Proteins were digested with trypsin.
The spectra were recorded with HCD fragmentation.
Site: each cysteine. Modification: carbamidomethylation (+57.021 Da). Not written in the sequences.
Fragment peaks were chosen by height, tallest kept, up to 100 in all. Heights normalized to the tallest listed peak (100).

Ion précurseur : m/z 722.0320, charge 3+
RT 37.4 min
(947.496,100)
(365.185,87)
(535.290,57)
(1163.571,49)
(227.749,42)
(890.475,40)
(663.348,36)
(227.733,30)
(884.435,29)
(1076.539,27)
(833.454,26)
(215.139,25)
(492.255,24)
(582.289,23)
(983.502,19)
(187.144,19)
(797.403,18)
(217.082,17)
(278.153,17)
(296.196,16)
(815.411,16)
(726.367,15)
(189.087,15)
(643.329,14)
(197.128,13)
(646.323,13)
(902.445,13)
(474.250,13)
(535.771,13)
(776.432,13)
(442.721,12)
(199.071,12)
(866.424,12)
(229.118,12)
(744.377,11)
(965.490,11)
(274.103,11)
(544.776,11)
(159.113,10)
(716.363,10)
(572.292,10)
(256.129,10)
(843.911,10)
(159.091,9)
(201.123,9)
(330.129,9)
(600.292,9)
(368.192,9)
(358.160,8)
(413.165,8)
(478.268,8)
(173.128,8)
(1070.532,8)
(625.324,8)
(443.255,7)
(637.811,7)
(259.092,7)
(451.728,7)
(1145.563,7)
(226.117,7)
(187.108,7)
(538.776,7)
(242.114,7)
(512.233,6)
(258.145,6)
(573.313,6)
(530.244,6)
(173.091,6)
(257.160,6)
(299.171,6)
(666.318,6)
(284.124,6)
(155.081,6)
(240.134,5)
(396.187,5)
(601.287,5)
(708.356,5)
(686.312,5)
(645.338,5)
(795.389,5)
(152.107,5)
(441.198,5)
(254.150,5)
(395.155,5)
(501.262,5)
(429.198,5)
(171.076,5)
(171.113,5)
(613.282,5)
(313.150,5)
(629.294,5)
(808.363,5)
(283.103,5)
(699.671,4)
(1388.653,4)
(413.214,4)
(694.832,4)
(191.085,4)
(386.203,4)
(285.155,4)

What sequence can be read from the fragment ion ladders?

The precursor, m/z 722.0320 with charge state 3+, has neutral mass 2163.074 Da.

y ladder, read from the C-terminal end, beginning with water plus a proton (19.018):
y2 278.153: +259.135 = a gap consistent with K + M
y3 365.185: +87.032 = S
y4 478.268: +113.083 = L/I
y5 535.290: +57.022 = G
y6 663.348: +128.058 = Q
y7 776.432: +113.084 = L/I
y8 833.454: +57.022 = G
y9 890.475: +57.021 = G
y10 947.496: +57.021 = G
y11 1076.539: +129.043 = E
y12 1163.571: +87.032 = S
Mass difference, last y ion to MH+: 1000.51 = a gap (residues unknown)

b ladder as read from the N-terminus, with a proton (1.007) as the base:
b2 215.139: +214.132 = a gap consistent with L/I + T
b ion 572.292: +357.153 = a gap (residues unknown)
b ion 643.329: +71.037 = A
b ion 744.377: +101.048 = T
b ion 815.411: +71.034 = A
b ion 902.445: +87.034 = S
b ion 1388.653: +486.208 = a gap (residues unknown)

From b 902.445, y 1163.571 and the neutral mass: 99.07 = V

So far the sequence reads <214.132><357.153>ATASVSEGGGLQGLS<259.135>, with masses in place of the unread parts. Leu and Ile weigh the same, so both are written L.

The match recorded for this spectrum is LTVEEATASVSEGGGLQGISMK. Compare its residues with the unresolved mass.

214.132 Da is LT, whose residues add up to 214.132.
357.153 Da is VEE, whose residues add up to 357.154.
259.135 Da is MK, whose residues add up to 259.135.
The peptide's calculated mass is 2163.073 Da.

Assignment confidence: 0.99
Fragment ions: 155.081 -> internal AT-H2O | 159.113 -> internal SV-CO | 171.113 -> internal GL | 173.091 -> internal AT | 173.128 -> internal TV-CO | 187.108 -> internal SV | 187.144 -> a2 | 189.087 -> internal SE-CO | 197.128 -> b2-H2O | 199.071 -> internal SE-H2O | 201.123 -> internal TV | 215.139 -> b2 | 217.082 -> internal SE | 229.118 -> internal VE | 240.134 -> internal ASV-H2O | 258.145 -> internal ASV | 259.092 -> internal EE | 274.103 -> internal SEG | 278.153 -> y2 | 285.155 -> internal GGGL | 296.196 -> b3-H2O | 299.171 -> internal GLQ | 330.129 -> internal EEA | 358.160 -> internal VEE | 365.185 -> y3 | 386.203 -> internal QGIS | 429.198 -> internal VEEA | 474.250 -> y10(2+) | 478.268 -> y4 | 535.290 -> y5 | 538.776 -> y11(2+) | 572.292 -> b5 | 582.289 -> y12(2+) | 625.324 -> b6-H2O | 643.329 -> b6 | 645.338 -> y6-H2O | 646.323 -> y6-NH3 | 663.348 -> y6 | 726.367 -> b7-H2O | 744.377 -> b7 | 776.432 -> y7 | 797.403 -> b8-H2O | 815.411 -> b8 | 833.454 -> y8 | 884.435 -> b9-H2O | 890.475 -> y9 | 902.445 -> b9 | 947.496 -> y10 | 983.502 -> b10-H2O | 1070.532 -> b11-H2O | 1076.539 -> y11 | 1145.563 -> y12-H2O | 1163.571 -> y12 | 1388.653 -> b15